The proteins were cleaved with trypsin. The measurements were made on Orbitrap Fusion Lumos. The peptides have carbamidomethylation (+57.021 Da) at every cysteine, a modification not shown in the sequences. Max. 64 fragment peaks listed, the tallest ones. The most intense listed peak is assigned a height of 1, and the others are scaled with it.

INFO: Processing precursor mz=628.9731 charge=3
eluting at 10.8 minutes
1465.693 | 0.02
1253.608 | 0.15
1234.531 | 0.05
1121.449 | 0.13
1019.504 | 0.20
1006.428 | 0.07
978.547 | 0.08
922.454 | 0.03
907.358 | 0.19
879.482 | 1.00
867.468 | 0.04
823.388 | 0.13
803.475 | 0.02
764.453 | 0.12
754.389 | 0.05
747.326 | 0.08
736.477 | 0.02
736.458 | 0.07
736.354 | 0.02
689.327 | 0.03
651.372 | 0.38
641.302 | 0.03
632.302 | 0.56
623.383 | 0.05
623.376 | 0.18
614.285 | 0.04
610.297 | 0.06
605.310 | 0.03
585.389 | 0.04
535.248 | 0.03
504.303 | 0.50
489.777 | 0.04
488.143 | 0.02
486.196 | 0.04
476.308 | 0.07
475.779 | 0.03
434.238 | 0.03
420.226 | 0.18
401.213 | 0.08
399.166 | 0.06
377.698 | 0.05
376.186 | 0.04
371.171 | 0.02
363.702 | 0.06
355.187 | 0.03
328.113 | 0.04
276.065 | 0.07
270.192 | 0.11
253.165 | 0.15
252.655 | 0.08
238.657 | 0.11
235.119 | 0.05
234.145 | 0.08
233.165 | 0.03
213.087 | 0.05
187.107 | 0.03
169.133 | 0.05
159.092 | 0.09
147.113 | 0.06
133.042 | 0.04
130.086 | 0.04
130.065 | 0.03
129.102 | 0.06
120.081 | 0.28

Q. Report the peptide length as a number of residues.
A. 15 residues.

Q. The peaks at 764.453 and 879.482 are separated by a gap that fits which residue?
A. For a gap of 115.029, the match is aspartate (D), with residue mass 115.027.

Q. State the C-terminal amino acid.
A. That is lysine (K).

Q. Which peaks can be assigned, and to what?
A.
F immonium 120.081
y1-H2O+ 129.102
y1-NH3+ 130.086
C(cam) immonium 133.042
y1+ 147.113
W immonium 159.092
internal-DP 213.087
y2+ 234.145
internal-PH 235.119
b4++ 252.655
b2-NH3+ 253.165
b2+ 270.192
internal-CD 276.065
internal-DPD 328.113
internal-FLD 376.186
internal-PDW 399.166
y3+ 420.226
a4+ 476.308
internal-PDWS 486.196
internal-CDPD 488.143
b8++ 489.777
b4+ 504.303
y4+ 535.248
internal-PHFLD 610.297
y5-H2O+ 614.285
a5+ 623.376
y5+ 632.302
b5+ 651.372
a6+ 736.458
y6+ 747.326
b6+ 764.453
b7+ 879.482
y7+ 907.358
b8+ 978.547
y8+ 1006.428
y9+ 1121.449
y10+ 1234.531
b10+ 1253.608
b12+ 1465.693

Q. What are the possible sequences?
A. LRPHFLDVCDPDWSK - near certain, 99%